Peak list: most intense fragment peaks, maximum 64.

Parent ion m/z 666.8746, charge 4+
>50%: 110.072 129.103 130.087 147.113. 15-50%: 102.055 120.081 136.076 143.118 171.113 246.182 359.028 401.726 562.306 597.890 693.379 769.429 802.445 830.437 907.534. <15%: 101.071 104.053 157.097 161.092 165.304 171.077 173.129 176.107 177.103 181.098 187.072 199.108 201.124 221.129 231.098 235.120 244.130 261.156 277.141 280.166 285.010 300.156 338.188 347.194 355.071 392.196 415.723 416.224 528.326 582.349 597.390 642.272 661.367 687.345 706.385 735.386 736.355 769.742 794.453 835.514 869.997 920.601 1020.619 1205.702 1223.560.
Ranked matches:
#1 HRALSQHPTVNDDLPNRIIAGLVK, fairly high
Mods: none
Calculated mass: 2663.4620 Da
Mass error: +2.7 ppm
Intensity explained: 45%
Backbone bonds with an ion: 5 of 23
Protein: Flavin-containing monooxygenase 5 (Fmo5, P97872)
Location: 276-299
Order not shown by the fragments: H1-Q6, P8-D13, L14-L22
Ions assigned:
101.071  imm Q
110.072  imm H
129.103  y1-H2O
130.087  y1-NH3
147.113  y1
246.182  y2
277.141  b2-NH3
338.188  b6-H2O^2
347.194  b6^2
415.723  b7^2
597.390  y11^2
642.272  internal-PTVNDD
693.379  b6
736.355  b13^2
802.445  a7
830.437  b7

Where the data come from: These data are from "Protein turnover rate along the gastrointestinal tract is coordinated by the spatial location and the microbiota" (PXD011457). Organism of origin: Mus musculus. Experimental condition: fraction: SAX fraction pH 3. Enzyme: trypsin. Fragmentation technique: HCD.